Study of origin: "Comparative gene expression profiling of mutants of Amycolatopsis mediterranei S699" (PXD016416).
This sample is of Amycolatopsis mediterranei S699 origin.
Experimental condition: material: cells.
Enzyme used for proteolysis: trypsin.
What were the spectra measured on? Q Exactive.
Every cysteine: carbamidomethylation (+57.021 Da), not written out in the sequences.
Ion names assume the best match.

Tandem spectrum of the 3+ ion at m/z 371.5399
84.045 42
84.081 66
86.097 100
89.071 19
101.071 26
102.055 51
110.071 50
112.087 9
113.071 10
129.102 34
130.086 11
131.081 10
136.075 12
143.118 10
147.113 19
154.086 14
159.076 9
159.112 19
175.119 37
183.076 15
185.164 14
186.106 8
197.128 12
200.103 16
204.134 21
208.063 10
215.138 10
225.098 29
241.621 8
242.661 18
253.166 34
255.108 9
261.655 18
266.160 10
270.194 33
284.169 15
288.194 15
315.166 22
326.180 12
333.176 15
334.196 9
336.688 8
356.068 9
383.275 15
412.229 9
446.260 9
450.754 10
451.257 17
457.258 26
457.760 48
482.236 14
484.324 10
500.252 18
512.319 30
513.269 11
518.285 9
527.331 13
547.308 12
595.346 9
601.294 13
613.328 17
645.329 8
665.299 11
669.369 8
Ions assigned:
- 147.113: y(1) +K
- 284.169: y(2) +H
- 186.106: y(3)²⁺ +S
- 500.252: y(4) +E
- 601.294: y(5) +T
- 270.194: b(2) +LR
- 383.275: b(3) +L
- 512.319: b(4) +E
- 129.102: y(1)-H2O
- 130.086: y(1)-NH3
- 266.160: y(2)-H2O
- 482.236: y(4)-H2O
- 241.621: y(4)-H2O²⁺
- 253.166: b(2)-NH3
- 595.346: b(5)-H2O
- 484.324: a(4)
- 84.045: Imm-E-H2O
- 84.081: Imm-K-NH3
- 86.097: Imm-L/I
- 102.055: Imm-E
- 110.071: Imm-H
- 112.087: Imm-R-NH3
Assignment: LRLETESHK - near certain
Modified residues: none | Elemental formula: C47H81N15O16 | Backbone bonds with an ion: 7 of 8 | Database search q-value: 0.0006 | From protein: Transcription termination factor Rho (rho, A0A9R0P577) | Residues: 388-396 | Measured neutral mass: 1111.598 Da | Order not fixed by the main ion series: L1-R2